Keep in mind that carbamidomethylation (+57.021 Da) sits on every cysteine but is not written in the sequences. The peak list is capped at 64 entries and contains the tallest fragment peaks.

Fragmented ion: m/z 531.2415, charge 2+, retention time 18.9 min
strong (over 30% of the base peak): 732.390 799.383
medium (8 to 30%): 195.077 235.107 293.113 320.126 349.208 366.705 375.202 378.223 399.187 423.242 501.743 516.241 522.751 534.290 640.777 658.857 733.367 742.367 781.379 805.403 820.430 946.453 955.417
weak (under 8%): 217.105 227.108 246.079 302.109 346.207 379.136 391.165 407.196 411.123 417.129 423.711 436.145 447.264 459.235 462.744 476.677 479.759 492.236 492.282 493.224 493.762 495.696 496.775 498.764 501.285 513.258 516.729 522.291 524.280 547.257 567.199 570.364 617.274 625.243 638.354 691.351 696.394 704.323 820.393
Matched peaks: y7 799.383, a2 235.107, y3 349.208, y6 742.367, b3 320.126, y7-H2O 781.379, y8 946.453
Candidates, best first:
  DFGYETTTK | fairly confident, 95%
Molecular formula: C47H68N10O18
Calculated mass: 1060.4713 Da
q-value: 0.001
Species: Brucella abortus

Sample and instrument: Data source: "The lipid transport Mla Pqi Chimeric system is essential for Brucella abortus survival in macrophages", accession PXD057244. The specimen is from Brucella abortus. Experimental condition: material: cell lysate; extract: Strep-tag affinity pull-down of MpcA (MagStrep XT beads). Proteolysis: trypsin. Mass spectrometer: timsTOF Pro.